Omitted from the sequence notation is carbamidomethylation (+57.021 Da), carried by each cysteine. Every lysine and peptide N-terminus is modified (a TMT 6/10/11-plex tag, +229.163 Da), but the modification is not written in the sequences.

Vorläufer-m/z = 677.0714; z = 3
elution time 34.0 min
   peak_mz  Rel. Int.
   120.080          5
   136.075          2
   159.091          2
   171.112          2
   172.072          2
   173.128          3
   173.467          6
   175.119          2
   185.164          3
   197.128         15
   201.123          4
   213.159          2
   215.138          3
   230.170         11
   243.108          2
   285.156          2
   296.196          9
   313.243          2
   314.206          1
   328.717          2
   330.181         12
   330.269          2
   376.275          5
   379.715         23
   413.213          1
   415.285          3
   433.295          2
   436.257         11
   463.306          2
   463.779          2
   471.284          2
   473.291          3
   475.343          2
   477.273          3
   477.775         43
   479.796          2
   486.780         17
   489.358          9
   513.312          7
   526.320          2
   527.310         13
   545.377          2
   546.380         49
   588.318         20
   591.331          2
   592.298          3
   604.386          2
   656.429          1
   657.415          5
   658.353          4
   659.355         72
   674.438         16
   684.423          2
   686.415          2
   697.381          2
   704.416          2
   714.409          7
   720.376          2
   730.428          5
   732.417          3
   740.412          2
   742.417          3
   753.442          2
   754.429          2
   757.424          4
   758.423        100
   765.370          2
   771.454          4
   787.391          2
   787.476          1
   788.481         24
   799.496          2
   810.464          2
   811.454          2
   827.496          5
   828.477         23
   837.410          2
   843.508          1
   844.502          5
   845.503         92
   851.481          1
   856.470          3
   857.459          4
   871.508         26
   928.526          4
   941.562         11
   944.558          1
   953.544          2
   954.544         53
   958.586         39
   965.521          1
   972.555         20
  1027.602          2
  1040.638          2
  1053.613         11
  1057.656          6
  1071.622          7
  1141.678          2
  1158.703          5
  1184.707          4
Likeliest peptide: SGVDAVLTVLGNQGKL 0.99
Chemical formula: C84[13C]8H159N21[15N]2O27
Intensity explained: 73%
Protein: Peroxiredoxin AHP1 (AHP1, G0S1P8)
Protein's organism: Chaetomium thermophilum
Observed mass: 2028.192 Da
Order not shown by the fragments: S1-V3, K15-L16
Peaks accounted for: {"489.36": "y2+", "546.38": "y3+", "674.44": "y4+", "788.48": "y5+", "845.50": "y6+", "958.59": "y7+", "479.80": "y7++", "1057.66": "y8+", "1158.70": "y9+", "473.29": "b3+", "588.32": "b4+", "659.36": "b5+", "758.42": "b6+", "871.51": "b7+", "972.56": "b8+", "1071.62": "b9+", "1184.71": "b10+", "656.43": "y4-H2O+", "657.42": "y4-NH3+", "771.45": "y5-NH3+", "828.48": "y6-NH3+", "941.56": "y7-NH3+", "471.28": "y7-NH3++", "1040.64": "y8-NH3+", "1141.68": "y9-NH3+", "740.41": "b6-H2O+", "954.54": "b8-H2O+", "1053.61": "b9-H2O+", "730.43": "a6+", "843.51": "a7+", "944.56": "a8+", "171.11": "int AV", "172.07": "int GN", "173.13": "int TV-CO", "185.16": "int VL-CO", "197.13": "int LT-H2O", "201.12": "int TV", "213.16": "int VL", "215.14": "int LT", "243.11": "int NQ", "285.16": "int LGN", "296.20": "int VLT-H2O", "314.21": "int VLT", "413.21": "int LGNQ", "415.29": "int GK", "230.17": "cleaved tag"}

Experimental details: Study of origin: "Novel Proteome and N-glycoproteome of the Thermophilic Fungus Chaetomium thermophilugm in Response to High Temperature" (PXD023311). Sample species: Thermochaetoides thermophila. Sample conditions: strain: CGMCC 3.17990; material: mycelium; medium: CCM medium; time: 3 days growth; temperature: 30, 50 and 55 °C mixed in one TMT set; fraction: 5. Digestion was done with trypsin. Instrument: Q Exactive Plus, HCD.